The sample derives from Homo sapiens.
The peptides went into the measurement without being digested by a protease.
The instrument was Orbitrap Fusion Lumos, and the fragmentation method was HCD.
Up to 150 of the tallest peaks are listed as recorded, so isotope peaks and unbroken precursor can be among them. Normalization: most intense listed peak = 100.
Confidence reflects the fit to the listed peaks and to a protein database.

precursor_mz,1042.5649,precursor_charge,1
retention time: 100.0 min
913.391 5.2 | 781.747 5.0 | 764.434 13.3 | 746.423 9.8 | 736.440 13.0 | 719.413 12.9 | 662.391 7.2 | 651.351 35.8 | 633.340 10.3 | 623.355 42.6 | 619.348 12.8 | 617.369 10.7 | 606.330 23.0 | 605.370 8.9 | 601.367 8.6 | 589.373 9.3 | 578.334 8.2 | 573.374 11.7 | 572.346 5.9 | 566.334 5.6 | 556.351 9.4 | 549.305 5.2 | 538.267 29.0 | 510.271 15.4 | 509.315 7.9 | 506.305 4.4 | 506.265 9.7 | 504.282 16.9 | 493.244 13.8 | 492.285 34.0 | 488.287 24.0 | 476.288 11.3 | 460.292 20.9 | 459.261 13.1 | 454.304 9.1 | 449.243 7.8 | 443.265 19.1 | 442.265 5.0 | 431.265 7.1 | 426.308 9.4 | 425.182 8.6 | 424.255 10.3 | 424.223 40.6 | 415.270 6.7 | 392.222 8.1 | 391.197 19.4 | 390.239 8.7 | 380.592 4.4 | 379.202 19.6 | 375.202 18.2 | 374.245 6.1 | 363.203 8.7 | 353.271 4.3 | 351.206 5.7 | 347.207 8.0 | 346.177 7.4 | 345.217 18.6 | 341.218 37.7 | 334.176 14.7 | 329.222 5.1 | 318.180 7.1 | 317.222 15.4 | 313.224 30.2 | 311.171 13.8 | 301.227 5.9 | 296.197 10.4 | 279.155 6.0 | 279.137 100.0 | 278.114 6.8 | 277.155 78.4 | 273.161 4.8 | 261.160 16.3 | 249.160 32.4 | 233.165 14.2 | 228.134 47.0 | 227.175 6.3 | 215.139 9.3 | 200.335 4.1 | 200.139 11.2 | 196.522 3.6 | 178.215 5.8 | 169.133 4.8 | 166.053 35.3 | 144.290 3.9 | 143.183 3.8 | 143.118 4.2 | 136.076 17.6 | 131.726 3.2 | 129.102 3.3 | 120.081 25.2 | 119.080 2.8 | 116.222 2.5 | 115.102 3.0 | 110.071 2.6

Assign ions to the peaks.
166.053 is y1 +M(ox) | 279.137 is y2 +L | 392.222 is y3 +I | 449.243 is y4 +G | 506.265 is y5 +G | 619.348 is y6 +L | 277.155 is b2 +YL | 424.223 is b3 +F | 651.351 is b6 +LGG | 764.434 is b7 +I | 215.139 is y2-CH4SO | 442.265 is y5-CH4SO | 633.340 is b6-H2O | 746.423 is b7-H2O | 249.160 is a2 | 623.355 is a6 | 736.440 is a7 | 228.134 is internal LGG | 318.180 is internal FLG | 341.218 is internal LGGI | 374.245 is internal LFL | 375.202 is internal FLGG | 431.265 is internal LFLG | 120.081 is Imm-F | 136.076 is Imm-Y

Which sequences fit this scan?
YLFLGGILM(ox)
Match probability: 0.99

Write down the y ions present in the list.
y1, y2, y3, y4, y5 and y6.